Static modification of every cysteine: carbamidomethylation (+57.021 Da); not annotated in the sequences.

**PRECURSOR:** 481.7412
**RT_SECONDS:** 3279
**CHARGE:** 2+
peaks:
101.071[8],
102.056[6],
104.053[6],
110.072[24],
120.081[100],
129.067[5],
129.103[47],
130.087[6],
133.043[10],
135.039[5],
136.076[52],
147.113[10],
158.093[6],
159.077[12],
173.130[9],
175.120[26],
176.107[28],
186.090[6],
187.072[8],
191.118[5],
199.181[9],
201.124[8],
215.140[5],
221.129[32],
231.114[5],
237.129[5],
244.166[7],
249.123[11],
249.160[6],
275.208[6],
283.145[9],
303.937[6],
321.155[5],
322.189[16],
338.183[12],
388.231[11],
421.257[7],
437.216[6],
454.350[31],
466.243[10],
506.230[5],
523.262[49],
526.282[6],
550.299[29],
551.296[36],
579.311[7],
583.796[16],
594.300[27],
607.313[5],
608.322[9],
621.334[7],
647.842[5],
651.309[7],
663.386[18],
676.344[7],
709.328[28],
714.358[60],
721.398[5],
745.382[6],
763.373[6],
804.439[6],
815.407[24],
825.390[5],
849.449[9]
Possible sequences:
  FTYYNVR [99%]
Elemental formula: C46H63N11O12; Intensity explained: 38%; Bond coverage: 5 of 6; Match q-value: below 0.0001; Protein match: Protein phosphatase Slingshot homolog 3 (Ssh3, Q8K330); Organism: Mus musculus; Residues the ladder does not order: N5-V6
Fragment annotation: y_1 at 175.120, y_3 at 388.231, y_4 at 551.296, y_5 at 714.358, y_6 at 815.407, b_2 at 249.123, y_1-NH3 at 158.093, b_2-H2O at 231.114, a_2 at 221.129, F immonium at 120.081, Y immonium at 136.076
Likely also present: IAHVELADAGQYR, charge 3, m/z 481.59; its peaks: b_3 at 322.189, y_2 at 338.183, b_4 at 421.257, y_3 at 466.243, y_4 at 523.262, b_5 at 550.299, y_5 at 594.300, b_6 at 663.386, y_6 at 709.328, b_8 at 849.449

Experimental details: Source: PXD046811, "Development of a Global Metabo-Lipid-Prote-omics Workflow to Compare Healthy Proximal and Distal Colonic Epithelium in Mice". Organism of origin: Mus musculus. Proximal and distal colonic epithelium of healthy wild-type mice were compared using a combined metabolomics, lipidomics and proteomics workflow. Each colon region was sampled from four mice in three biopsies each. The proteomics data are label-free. Recorded for this sample: genotype: wild type; health: healthy. Digestion: trypsin. MS/MS on Q Exactive HF-X, fragmentation by HCD.